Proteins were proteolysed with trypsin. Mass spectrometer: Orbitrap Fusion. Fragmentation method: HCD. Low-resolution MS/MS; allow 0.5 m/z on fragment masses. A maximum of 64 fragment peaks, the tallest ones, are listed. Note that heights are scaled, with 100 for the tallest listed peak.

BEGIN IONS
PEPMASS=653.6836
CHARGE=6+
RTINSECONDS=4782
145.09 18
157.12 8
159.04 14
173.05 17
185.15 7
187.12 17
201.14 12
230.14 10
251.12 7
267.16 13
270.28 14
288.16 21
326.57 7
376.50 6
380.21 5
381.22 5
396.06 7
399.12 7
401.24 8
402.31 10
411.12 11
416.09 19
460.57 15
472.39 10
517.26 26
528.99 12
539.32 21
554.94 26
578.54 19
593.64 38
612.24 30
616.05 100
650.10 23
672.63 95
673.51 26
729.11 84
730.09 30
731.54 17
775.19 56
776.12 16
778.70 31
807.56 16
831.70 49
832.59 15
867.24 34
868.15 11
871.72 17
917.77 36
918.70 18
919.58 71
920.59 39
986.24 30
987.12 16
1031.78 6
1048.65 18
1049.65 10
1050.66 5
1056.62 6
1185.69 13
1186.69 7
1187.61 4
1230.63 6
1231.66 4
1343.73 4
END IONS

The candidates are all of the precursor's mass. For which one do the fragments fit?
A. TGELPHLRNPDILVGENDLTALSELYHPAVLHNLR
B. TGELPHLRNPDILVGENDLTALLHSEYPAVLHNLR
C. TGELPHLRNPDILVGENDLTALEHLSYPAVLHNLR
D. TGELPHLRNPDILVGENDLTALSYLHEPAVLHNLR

The peptide is TGELPHLRNPDILVGENDLTALSYLHEPAVLHNLR (D). Number of matched b and y ions: 35 for A, 33 for B, 33 for C and 38 for D.

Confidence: 0.99
Peak assignments: 402.31 (y3), 539.32 (y4), 376.50 (y6^2), 919.58 (y8), 460.57 (y8^2), 1048.65 (y9), 1185.69 (y10), 593.64 (y10^2), 731.54 (y12^2), 775.19 (y13^2), 831.70 (y14^2), 867.24 (y15^2), 917.77 (y16^2), 1031.78 (y18^2), 159.04 (b2), 401.24 (b4), 1230.63 (b11), 616.05 (b11^2), 1343.73 (b12), 672.63 (b12^2), 778.70 (b14^2), 871.72 (b16^2), 986.24 (b18^2), 157.12 (y1-H2O), 288.16 (b3 or y2), 650.10 (y11^2 or y17^3), 729.11 (b13^2 or b20^3), 920.59 (y8 iso1), 1049.65 (y9 iso1), 1186.69 (y10 iso1), 1231.66 (b11 iso1)